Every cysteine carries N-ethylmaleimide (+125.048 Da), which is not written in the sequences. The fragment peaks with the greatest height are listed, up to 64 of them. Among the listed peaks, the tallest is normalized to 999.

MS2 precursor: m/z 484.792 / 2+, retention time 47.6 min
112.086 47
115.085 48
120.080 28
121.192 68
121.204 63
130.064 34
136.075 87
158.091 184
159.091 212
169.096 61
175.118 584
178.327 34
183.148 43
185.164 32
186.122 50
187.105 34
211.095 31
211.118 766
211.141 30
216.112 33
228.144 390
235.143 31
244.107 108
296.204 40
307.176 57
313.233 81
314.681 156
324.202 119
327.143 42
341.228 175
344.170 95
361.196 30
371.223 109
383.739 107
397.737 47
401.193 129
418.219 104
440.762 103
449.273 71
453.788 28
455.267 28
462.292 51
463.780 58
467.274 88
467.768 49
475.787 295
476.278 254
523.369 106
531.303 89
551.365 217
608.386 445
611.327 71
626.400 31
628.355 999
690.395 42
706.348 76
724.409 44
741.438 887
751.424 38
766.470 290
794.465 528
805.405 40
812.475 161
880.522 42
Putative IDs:
- ARLPLGWR	99%
Calculated mass: 967.5716 Da | Backbone bonds with an ion: 7 of 7 | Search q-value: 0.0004
Annotated peaks:
ion	m/z
imm. R-NH3	112.086
y1-NH3	158.091
imm. W	159.091
y1	175.118
internal-LP-CO	183.148
b2-NH3	211.118
internal-LP	211.141
internal-GW-CO	216.112
b2	228.144
internal-GW	244.107
a3	313.233
y5^2+	314.681
b3-NH3	324.202
b3	341.228
y2-NH3	344.170
y2	361.196
y6^2+	371.223
b7^2+	397.737
y3-NH3	401.193
y3	418.219
y7-NH3^2+	440.762
y7^2+	449.273
precursor-H2O^2+	475.787
precursor-NH3^2+	476.278
a5	523.369
y4	531.303
b5	551.365
b6	608.386
y5-NH3	611.327
y5	628.355
y6-NH3	724.409
y6	741.438
a7	766.470
b7	794.465

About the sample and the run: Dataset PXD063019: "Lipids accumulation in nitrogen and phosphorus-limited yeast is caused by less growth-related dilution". Organisms in this study: Yarrowia lipolytica and Rhodotorula toruloides. Sample details: strain: IFO0880; material: cells; method: label-free data-dependent acquisition, Orbitrap Fusion Lumos. Cleaved with trypsin. Fragmentation = HCD.